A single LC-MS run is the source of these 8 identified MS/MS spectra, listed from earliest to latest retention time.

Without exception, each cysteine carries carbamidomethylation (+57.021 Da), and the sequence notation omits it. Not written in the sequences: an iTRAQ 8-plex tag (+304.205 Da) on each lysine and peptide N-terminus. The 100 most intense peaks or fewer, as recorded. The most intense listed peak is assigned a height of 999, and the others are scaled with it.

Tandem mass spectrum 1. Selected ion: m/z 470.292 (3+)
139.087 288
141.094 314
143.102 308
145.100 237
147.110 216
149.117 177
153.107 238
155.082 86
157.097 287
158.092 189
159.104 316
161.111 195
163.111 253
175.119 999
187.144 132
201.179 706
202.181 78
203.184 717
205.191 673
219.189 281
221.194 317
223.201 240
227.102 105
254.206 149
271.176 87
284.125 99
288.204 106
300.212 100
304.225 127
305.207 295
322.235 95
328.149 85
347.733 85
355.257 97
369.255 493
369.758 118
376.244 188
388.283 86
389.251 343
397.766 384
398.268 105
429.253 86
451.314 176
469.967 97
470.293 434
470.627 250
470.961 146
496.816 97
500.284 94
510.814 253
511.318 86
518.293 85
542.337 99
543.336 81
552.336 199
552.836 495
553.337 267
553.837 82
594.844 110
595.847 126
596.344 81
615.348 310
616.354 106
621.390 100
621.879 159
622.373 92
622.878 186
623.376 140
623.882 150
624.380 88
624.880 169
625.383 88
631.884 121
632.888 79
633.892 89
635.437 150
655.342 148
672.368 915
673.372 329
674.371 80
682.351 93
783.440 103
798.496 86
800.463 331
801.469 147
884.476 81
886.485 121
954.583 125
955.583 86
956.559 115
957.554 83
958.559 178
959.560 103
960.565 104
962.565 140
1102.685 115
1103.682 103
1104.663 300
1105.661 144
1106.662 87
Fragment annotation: 175.119 y1 +R, 288.204 y2 +L, 389.251 y3 +T, 518.293 y4 +E, 615.348 y5 +P, 672.368 y6 +G, 369.255 b1(2+) +K, 397.766 b2(2+) +G, 510.814 b4(2+) +PE, 158.092 y1-NH3, 271.176 y2-NH3, 500.284 y4-H2O, 655.342 y6-NH3, 1104.663 b5-NH3, 552.336 b5-H2O(2+), 552.836 b5-NH3(2+), 470.293 parent(3+), 284.125 internal-GPE, 328.149 internal-PET, 369.758 b1(2+) isotope, 398.268 b2(2+) isotope, 470.627 parent(3+) isotope, 470.961 parent(3+) 2nd isotope, 511.318 b4(2+) isotope, 553.337 b5-NH3(2+) isotope, 553.837 b5-NH3(2+) 2nd isotope, 616.354 y5 isotope, 673.372 y6 isotope, 674.371 y6 2nd isotope, 1105.661 b5-NH3 isotope, 1106.662 b5-NH3 2nd isotope
Candidates:
  KGPETLR 99%
Modifications: only the fixed ones; Measured neutral mass: 1407.854 Da

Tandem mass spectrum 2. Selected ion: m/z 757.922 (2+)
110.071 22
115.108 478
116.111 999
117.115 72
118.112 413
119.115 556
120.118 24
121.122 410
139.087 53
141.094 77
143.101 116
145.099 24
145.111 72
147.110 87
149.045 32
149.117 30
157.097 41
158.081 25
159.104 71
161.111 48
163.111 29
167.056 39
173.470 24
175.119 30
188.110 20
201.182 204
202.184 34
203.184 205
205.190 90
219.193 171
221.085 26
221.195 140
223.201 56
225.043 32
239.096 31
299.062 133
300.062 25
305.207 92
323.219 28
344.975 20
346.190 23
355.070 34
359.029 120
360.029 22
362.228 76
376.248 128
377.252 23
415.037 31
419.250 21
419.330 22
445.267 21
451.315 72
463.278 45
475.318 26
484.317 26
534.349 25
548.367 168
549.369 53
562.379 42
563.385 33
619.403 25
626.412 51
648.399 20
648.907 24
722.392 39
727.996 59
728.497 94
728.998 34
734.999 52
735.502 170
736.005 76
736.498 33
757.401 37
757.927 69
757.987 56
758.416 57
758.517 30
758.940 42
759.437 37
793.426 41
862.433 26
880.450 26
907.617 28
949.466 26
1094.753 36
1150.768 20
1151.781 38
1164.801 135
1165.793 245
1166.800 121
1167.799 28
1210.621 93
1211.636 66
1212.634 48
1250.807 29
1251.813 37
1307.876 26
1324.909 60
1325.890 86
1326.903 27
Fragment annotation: 451.315 y1 +K, 548.367 y2 +P, 362.228 b1 +G, 463.278 b2 +T, 722.392 b4 +VC, 793.426 b5 +A, 880.450 b6 +S, 445.267 b2-H2O, 862.433 b6-H2O, 949.466 b7-H2O, 534.349 a3, 115.108 reporter ion, 116.111 reporter ion, 117.115 reporter ion, 118.112 reporter ion, 119.115 reporter ion, 120.118 reporter ion, 121.122 reporter ion, 549.369 y2 isotope
Candidates:
  GTVCASSPK 90%
Modifications: only the fixed ones; Measured neutral mass: 1513.829 Da

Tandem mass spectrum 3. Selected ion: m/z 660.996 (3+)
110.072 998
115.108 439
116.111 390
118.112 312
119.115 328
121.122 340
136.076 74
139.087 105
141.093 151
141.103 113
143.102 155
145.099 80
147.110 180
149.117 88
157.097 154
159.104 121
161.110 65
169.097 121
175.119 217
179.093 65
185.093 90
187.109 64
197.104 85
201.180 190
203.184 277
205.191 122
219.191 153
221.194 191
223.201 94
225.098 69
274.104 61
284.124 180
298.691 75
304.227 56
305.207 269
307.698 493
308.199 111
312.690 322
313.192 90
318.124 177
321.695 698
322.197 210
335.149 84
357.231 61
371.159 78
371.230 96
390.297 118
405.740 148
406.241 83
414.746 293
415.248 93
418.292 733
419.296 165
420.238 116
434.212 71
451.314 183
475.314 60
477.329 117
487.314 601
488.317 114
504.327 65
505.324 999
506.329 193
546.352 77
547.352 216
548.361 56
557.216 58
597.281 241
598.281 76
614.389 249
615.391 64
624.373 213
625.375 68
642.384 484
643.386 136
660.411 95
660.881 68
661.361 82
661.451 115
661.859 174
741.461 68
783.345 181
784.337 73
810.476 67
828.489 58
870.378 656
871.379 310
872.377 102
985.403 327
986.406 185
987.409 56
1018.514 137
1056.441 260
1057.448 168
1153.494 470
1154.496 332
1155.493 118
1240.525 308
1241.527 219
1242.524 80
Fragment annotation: 175.119 y1 +R, 335.149 y2 +C, 434.212 y3 +V, 597.281 y4 +Y, 783.345 y6 +GE, 870.378 y7 +S, 985.403 y8 +D, 1056.441 y9 +A, 1153.494 y10 +P, 1240.525 y11 +S, 418.292 b1 +L, 505.324 b2 +S, 642.384 b3 +H, 321.695 b3(2+), 741.461 b4 +V, 371.230 b4(2+), 828.489 b5 +S, 414.746 b5(2+), 318.124 y2-NH3, 487.314 b2-H2O, 624.373 b3-H2O, 312.690 b3-H2O(2+), 810.476 b5-H2O, 405.740 b5-H2O(2+), 390.297 a1, 477.329 a2, 614.389 a3, 141.103 internal-PA-CO, 157.097 internal-SP-CO, 169.097 internal-PA, 185.093 internal-SP, 187.109 internal-VS, 197.104 internal-SH-CO, 225.098 internal-SH, 274.104 internal-ADS, 284.124 internal-PAD, 557.216 internal-PADSGE, 110.072 immonium H, 136.076 immonium Y, 115.108 reporter ion, 116.111 reporter ion, 118.112 reporter ion, 119.115 reporter ion, 121.122 reporter ion, 313.192 b3-H2O(2+) isotope, 322.197 b3(2+) isotope, 406.241 b5-H2O(2+) isotope, 415.248 b5(2+) isotope, 419.296 b1 isotope, 488.317 b2-H2O isotope, 506.329 b2 isotope, 598.281 y4 isotope, 615.391 a3 isotope, 625.375 b3-H2O isotope, 643.386 b3 isotope, 871.379 y7 isotope, 872.377 y7 2nd isotope, 986.406 y8 isotope, 987.409 y8 2nd isotope, 1057.448 y9 isotope, 1154.496 y10 isotope, 1155.493 y10 2nd isotope, 1241.527 y11 isotope, 1242.524 y11 2nd isotope
Candidates:
  LSHVSPADSGEYVCR 99%
Modifications: only the fixed ones; Measured neutral mass: 1979.966 Da

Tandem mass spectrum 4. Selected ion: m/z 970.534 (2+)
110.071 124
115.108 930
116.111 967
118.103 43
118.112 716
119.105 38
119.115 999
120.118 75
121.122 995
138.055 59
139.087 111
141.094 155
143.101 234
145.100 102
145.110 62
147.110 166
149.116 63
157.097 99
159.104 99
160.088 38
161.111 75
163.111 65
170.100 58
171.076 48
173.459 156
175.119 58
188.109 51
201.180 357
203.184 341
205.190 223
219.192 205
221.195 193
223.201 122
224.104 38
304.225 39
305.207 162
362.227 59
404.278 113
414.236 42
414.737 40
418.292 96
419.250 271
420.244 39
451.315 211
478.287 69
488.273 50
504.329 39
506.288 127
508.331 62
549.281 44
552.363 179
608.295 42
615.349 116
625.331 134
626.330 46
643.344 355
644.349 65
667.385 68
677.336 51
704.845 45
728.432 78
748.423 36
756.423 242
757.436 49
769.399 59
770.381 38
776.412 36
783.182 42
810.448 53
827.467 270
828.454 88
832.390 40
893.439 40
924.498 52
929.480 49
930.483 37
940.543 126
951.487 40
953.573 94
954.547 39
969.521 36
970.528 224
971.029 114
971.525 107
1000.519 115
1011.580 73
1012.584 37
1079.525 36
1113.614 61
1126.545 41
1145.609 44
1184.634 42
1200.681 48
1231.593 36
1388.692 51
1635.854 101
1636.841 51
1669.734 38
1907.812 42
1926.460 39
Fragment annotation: 451.315 y1 +K, 552.363 y2 +T, 667.385 y3 +D, 929.480 y5 +FD, 1000.519 y6 +A, 1113.614 y7 +I, 1184.634 y8 +A, 419.250 b1 +N, 506.288 b2 +S, 643.344 b3 +H, 756.423 b4 +I, 827.467 b5 +A, 940.543 b6 +I, 1011.580 b7 +A, 1388.692 b10 +FDD, 488.273 b2-H2O, 625.331 b3-H2O, 810.448 b5-NH3, 478.287 a2, 615.349 a3, 728.432 a4, 970.528 parent(2+), 110.071 immonium H, 115.108 reporter ion, 116.111 reporter ion, 118.103 reporter ion, 118.112 reporter ion, 119.105 reporter ion, 119.115 reporter ion, 120.118 reporter ion, 121.122 reporter ion, 626.330 b3-H2O isotope, 644.349 b3 isotope, 930.483 y5 isotope, 971.029 parent(2+) isotope, 971.525 parent(2+) 2nd isotope, 1012.584 b7 isotope
Candidates:
  NSHIAIAFDDTK 99%
Modifications: only the fixed ones; Measured neutral mass: 1939.053 Da

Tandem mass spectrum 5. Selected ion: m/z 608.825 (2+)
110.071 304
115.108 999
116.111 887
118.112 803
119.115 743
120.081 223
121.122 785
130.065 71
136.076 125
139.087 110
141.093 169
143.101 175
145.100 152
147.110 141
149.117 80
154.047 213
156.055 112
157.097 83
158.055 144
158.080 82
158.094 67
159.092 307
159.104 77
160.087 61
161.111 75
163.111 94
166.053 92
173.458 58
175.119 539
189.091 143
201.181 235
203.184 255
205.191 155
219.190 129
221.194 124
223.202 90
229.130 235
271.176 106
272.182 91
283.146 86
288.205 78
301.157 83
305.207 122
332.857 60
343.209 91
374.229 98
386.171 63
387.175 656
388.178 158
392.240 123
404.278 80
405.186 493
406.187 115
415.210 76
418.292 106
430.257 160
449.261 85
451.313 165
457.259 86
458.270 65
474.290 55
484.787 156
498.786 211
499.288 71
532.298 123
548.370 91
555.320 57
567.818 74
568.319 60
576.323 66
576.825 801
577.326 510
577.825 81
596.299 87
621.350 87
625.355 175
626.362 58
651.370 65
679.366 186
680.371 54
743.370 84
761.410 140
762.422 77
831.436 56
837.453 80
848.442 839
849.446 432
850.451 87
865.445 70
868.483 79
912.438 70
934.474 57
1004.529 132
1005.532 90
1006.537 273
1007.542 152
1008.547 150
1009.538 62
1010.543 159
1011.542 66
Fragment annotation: 175.119 y1 +R, 288.205 y2 +L, 474.290 y3 +W, 621.350 y4 +F, 392.240 b1 +S, 449.261 b2 +G, 596.299 b3 +M[+15.9949], 743.370 b4 +F, 158.094 y1-NH3, 271.176 y2-NH3, 457.259 y3-NH3, 761.410 y6-CH4SO, 679.366 b4-CH4SO, 865.445 b5-CH4SO, 576.825 parent-CH4SO(2+), 159.092 immonium W, 115.108 reporter ion, 116.111 reporter ion, 118.112 reporter ion, 119.115 reporter ion, 121.122 reporter ion, 577.326 parent-CH4SO(2+) isotope, 577.825 parent-CH4SO(2+) 2nd isotope, 680.371 b4-CH4SO isotope
Candidates:
  SGM[+15.9949]FWLR 90%
Modifications: oxidation on M3; Measured neutral mass: 1215.635 Da

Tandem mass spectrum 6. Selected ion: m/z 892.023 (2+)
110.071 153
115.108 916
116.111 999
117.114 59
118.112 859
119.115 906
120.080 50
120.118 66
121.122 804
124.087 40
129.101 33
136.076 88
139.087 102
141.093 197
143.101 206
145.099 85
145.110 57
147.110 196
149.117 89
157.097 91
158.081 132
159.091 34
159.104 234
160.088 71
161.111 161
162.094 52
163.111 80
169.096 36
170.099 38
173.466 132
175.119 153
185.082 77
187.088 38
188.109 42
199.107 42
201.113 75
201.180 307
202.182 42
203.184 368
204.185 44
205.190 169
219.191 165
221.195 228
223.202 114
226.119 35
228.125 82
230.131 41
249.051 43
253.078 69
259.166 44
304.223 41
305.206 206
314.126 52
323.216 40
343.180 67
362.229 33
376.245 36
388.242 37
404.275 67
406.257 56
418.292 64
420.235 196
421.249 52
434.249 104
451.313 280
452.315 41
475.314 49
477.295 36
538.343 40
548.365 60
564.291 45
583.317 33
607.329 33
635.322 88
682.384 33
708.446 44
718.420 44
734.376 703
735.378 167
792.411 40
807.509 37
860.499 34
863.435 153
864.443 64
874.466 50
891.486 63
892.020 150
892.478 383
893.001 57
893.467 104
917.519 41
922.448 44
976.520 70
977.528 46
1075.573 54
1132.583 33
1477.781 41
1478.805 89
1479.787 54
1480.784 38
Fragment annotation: 451.313 y1 +K, 538.343 y2 +S, 708.446 y4 +GL, 807.509 y5 +V, 420.235 b1 +D, 564.291 b3 +GS, 635.322 b4 +A, 734.376 b5 +V, 863.435 b6 +E, 976.520 b7 +I, 1075.573 b8 +V, 1132.583 b9 +G, 607.329 a4, 892.020 parent(2+), 305.206 tag ion, 115.108 reporter ion, 116.111 reporter ion, 117.114 reporter ion, 118.112 reporter ion, 119.115 reporter ion, 120.118 reporter ion, 121.122 reporter ion, 452.315 y1 isotope, 735.378 b5 isotope, 864.443 b6 isotope, 977.528 b7 isotope
Candidates:
  DGSAVEIVGLSK 90%
Modifications: only the fixed ones; Measured neutral mass: 1782.031 Da

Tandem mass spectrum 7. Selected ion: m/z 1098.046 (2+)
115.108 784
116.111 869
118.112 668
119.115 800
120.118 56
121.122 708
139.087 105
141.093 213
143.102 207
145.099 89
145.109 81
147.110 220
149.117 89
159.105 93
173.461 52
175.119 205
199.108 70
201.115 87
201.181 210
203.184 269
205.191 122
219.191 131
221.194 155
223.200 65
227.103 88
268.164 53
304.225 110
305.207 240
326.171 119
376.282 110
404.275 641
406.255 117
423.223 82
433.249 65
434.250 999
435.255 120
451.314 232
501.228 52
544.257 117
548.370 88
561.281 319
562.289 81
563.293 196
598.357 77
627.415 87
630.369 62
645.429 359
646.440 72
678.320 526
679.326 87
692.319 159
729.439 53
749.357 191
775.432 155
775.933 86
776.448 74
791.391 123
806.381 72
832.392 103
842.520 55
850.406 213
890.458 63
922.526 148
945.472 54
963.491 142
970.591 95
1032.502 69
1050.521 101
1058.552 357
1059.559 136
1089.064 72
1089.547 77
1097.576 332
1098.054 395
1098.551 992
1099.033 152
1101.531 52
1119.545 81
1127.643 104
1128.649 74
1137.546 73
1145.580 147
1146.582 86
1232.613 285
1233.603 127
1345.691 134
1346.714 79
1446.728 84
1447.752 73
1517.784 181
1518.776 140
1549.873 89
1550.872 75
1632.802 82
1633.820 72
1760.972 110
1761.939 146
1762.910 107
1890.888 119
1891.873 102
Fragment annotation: 175.119 y1 +R, 561.281 y5, 692.319 y6 +M, 791.391 y7 +V, 890.458 y8 +V, 1058.552 y10 +PA, 1145.580 y11 +S, 1232.613 y12 +S, 1345.691 y13 +L, 1446.728 y14 +T, 1517.784 y15 +A, 1632.802 y16 +D, 434.250 b1 +E, 563.293 b2 +E, 678.320 b3 +D, 749.357 b4 +A, 850.406 b5 +T, 963.491 b6 +L, 1050.521 b7 +S, 1137.546 b8 +S, 544.257 y5-NH3, 832.392 b5-H2O, 945.472 b6-H2O, 1032.502 b7-H2O, 1119.545 b8-H2O, 406.255 a1, 1089.064 parent-H2O(2+), 1089.547 parent-NH3(2+), 1098.054 parent(2+), 199.108 internal-PT, 268.164 internal-PAV, 115.108 reporter ion, 116.111 reporter ion, 118.112 reporter ion, 119.115 reporter ion, 120.118 reporter ion, 121.122 reporter ion, 435.255 b1 isotope, 562.289 y5 isotope, 679.326 b3 isotope, 1059.559 y10 isotope, 1098.551 parent(2+) isotope, 1146.582 y11 isotope, 1518.776 y15 isotope
Candidates:
  EEDATLSSPAVVMPTMGR 99%
Modifications: only the fixed ones; Measured neutral mass: 2194.077 Da

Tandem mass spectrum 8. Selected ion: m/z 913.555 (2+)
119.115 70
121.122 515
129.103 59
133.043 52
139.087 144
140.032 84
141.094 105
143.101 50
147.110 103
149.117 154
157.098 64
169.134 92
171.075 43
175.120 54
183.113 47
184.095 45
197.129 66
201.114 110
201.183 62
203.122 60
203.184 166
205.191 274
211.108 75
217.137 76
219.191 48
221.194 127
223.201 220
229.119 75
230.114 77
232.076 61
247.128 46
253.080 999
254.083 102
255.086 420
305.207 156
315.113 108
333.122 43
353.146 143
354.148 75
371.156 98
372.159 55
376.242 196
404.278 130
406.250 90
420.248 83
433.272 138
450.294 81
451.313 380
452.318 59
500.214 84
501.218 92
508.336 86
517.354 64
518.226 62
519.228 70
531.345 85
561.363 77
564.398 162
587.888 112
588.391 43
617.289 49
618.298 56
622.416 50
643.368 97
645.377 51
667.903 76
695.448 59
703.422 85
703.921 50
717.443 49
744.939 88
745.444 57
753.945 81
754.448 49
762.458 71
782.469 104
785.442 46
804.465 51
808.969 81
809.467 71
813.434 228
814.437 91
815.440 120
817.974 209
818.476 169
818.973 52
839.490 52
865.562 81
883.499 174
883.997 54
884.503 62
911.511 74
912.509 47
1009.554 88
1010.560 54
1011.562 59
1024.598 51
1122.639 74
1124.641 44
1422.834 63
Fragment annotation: 175.120 y1 +R, 883.499 y8, 1422.834 y13, 404.278 b1 +V, 517.354 b2 +L, 717.443 b4 +EA, 119.115 reporter ion, 121.122 reporter ion, 884.503 y8 isotope
Candidates:
  VLEALIPLQGLEAR 90%
Modifications: only the fixed ones; Measured neutral mass: 1825.095 Da

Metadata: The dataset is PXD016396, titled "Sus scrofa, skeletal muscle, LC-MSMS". The sample derives from Sus scrofa domesticus. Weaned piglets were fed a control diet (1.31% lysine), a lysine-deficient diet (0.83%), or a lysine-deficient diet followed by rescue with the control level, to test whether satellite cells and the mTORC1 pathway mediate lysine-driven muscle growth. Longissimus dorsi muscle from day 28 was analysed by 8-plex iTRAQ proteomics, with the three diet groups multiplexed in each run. Sample conditions: run type: fraction series; strain: Duroc x Landrace x Large White crossbred; material: longissimus dorsi skeletal muscle; multiplexed diets: control (1.31% lysine), lysine deficiency (0.83% lysine), lysine rescue, pooled reference; fraction: 12. Protease used: trypsin. Instrument and fragmentation method: Orbitrap Fusion, HCD.